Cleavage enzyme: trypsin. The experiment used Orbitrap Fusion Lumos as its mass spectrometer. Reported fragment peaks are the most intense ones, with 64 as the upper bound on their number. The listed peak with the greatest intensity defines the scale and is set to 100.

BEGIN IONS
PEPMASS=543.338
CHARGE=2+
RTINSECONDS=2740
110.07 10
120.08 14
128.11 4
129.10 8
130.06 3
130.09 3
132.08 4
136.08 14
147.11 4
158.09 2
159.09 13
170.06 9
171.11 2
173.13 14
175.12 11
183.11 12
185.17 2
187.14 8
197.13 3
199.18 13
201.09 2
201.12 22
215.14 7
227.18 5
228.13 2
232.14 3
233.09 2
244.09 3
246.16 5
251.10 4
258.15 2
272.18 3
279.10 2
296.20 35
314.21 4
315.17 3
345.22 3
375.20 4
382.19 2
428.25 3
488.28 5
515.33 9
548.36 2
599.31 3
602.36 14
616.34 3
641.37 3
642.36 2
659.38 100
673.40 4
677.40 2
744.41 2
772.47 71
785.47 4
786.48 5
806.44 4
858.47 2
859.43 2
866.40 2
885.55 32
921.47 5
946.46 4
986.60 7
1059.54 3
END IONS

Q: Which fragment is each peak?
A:
* 175.12 = y1
* 232.14 = y2
* 345.22 = y3
* 515.33 = y5
* 602.36 = y6
* 659.38 = y7
* 772.47 = y8
* 885.55 = y9
* 986.60 = y10
* 201.12 = b2
* 314.21 = b3
* 158.09 = y1-NH3
* 641.37 = y7-H2O
* 642.36 = y7-NH3
* 183.11 = b2-H2O
* 296.20 = b3-H2O
* 173.13 = a2
* 171.11 = int IG
* 187.14 = int TI-CO
* 197.13 = int TI-H2O
* 199.18 = int II-CO
* 215.14 = int TI
* 227.18 = int II
* 258.15 = int IGS
* 315.17 = int IGSG

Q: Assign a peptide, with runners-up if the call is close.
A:
  VTIIGSGLIGR: 99%

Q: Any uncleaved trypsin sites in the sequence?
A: Count: 0.

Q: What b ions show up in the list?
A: b2 and b3.

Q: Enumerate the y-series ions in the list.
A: y1, y2, y3, y5, y6, y7, y8, y9 and y10.